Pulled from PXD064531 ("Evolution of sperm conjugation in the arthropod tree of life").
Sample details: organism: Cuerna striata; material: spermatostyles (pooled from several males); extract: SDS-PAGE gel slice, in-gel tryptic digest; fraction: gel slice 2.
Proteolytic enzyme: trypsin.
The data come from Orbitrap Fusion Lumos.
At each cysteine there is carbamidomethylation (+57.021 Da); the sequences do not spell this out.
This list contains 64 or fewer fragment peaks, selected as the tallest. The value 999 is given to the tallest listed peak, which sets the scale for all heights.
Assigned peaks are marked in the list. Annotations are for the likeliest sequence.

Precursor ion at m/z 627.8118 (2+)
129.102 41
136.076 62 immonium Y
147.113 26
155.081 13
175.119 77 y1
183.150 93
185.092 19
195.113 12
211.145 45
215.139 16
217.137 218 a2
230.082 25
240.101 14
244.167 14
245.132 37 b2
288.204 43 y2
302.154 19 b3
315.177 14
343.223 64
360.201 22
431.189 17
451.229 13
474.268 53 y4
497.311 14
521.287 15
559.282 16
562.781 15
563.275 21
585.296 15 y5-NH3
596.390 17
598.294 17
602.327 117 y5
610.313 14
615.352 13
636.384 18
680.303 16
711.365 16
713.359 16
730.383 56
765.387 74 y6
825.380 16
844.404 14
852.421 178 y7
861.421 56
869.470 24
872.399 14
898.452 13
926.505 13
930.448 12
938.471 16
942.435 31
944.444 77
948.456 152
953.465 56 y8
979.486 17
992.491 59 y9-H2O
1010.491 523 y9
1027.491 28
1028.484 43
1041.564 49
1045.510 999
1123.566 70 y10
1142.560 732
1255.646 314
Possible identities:
#1 MLGTSYQGELR, very high
Modifications: none | Calculated monoisotopic mass: 1253.6074 Da | Backbone bonds with an ion: 9 of 10 | Protein match: PLAT domain-containing protein (g.26297, A0A1B6GYP9) | Precursor neutral mass: 1253.609 Da | Order not fixed by the main ion series: G8-E9
Probable second peptide in the scan: LPPSMQLENAR [z=2] - b2 211.145, y3 360.201, y6 730.383, y7 861.421, y8 948.456, y9 1045.510, y10 1142.560